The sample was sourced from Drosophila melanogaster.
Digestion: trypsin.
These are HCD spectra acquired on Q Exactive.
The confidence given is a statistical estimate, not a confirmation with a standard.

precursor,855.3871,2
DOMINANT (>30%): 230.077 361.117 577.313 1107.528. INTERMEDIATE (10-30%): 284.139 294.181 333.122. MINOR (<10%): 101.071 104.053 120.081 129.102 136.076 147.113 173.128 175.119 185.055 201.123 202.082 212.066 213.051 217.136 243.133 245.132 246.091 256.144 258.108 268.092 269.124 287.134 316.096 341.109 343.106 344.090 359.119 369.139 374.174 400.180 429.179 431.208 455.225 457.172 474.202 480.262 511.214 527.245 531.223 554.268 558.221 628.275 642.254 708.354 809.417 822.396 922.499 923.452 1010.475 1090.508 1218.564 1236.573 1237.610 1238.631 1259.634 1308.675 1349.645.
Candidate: DNMLEPSTNMPWFK (high)
PTMs: none
Elemental formula: C76H112N18O23S2
Calculated monoisotopic mass: 1708.7589 Da
Precursor error: +0.4 ppm
Explained intensity: 83%
Bond coverage: 12 of 13
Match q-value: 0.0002
Protein match: Elongation factor 1-alpha 1 (eEF1alpha1, P08736)
Protein positions: 199-212
Observed mass: 1708.760 Da
Specificity: one end was not made by the enzyme
Fragment annotation:
230.077	b(2)
577.313	y(4)
361.117	b(3)
1107.528	y(9)
284.139	internal-PW
333.122	a(3)
294.181	y(2)
344.090	b(3)-NH3
104.053	Imm-M
217.136	internal-ML-CO
531.223	internal-PSTNM
1236.573	y(10)
474.202	b(4)
708.354	y(5)
202.082	a(2)
431.208	internal-PWF
212.066	b(2)-H2O
243.133	internal-LE
213.051	b(2)-NH3
256.144	internal-PW-CO
400.180	internal-PSTN
245.132	internal-ML
1218.564	y(10)-H2O
147.113	y(1)
923.452	y(7)
1010.475	y(8)
374.174	internal-MLE
822.396	y(6)
1349.645	y(11)
129.102	y(1)-H2O
1090.508	y(9)-NH3
120.081	Imm-F
480.262	y(3)
343.106	b(3)-H2O
554.268	y(9)++
246.091	internal-NM
628.275	internal-PSTNMP
457.172	b(4)-NH3